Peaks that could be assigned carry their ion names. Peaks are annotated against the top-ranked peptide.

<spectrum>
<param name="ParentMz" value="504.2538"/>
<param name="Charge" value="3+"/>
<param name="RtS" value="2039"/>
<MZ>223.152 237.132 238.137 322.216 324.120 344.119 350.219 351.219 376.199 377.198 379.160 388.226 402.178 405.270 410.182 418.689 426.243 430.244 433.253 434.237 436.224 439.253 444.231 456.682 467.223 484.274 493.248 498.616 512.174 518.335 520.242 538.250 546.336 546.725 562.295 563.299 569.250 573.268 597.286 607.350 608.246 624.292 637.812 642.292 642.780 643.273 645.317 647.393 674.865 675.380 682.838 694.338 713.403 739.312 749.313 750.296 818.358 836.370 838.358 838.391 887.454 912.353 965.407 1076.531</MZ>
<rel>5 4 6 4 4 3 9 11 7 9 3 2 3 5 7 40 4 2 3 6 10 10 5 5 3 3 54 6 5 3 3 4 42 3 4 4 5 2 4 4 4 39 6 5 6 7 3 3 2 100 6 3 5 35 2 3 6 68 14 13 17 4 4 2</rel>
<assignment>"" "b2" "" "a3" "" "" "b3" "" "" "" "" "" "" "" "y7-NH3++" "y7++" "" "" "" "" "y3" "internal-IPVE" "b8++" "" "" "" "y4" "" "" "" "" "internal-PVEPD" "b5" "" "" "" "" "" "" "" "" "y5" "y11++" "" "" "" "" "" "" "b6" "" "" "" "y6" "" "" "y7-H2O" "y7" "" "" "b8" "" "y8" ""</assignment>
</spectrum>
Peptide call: VHIPVEPDMGNFR (very high, 99%)
Molecular formula: C67H103N19O19S
Error: -0.2 ppm
Matched intensity: 69%
Bonds covered: 8 of 12
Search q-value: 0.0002
Protein match: Tapemeasure protein (22, Q9B099)
Residues: 37-49

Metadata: Sampled organism(s): Mycobacterium phage Bxb1. Recorded for this sample: material: purified phage particles; extract: SDS lysate, S-trap tryptic digest. Digestion of the proteins employed trypsin. Note that the instrument was timsTOF Pro 2.